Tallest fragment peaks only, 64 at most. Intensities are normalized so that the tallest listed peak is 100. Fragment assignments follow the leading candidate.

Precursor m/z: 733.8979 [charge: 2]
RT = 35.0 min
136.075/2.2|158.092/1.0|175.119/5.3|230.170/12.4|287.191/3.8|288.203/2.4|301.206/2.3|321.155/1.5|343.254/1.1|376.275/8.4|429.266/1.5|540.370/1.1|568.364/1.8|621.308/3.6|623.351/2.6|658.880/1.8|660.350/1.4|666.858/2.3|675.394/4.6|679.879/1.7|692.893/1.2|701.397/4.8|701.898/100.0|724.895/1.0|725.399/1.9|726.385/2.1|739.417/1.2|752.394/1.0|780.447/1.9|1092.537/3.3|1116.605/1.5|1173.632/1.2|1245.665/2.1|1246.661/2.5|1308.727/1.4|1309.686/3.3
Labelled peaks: [(136.075, "imm(Y)"), (158.092, "y1-NH3+"), (175.119, "y1+"), (230.170, "tag ion"), (287.191, "b1+"), (321.155, "y2-NH3+"), (540.370, "a4+"), (568.364, "b4+"), (623.351, "y5+"), (701.898, "precursor-CH4SO++"), (724.895, "precursor-H2O++"), (752.394, "y6+"), (780.447, "b6-CH4SO+"), (1116.605, "y10-CH4SO+")]
Best match: (tmt)-GPALM(ox)ELATYR
Certainty: probable
Elemental formula: C62[13C]4H108N15[15N]O19S | Error: +0.7 ppm | Explained intensity: 71% | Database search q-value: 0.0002

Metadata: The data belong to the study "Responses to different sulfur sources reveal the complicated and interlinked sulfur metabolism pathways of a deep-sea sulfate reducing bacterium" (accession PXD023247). Organism(s): Oceanidesulfovibrio marinus. The sample: run type: fraction series; strain: CS1; material: cells. Protease used: trypsin. Spectra from Q Exactive Plus, fragmentation method HCD.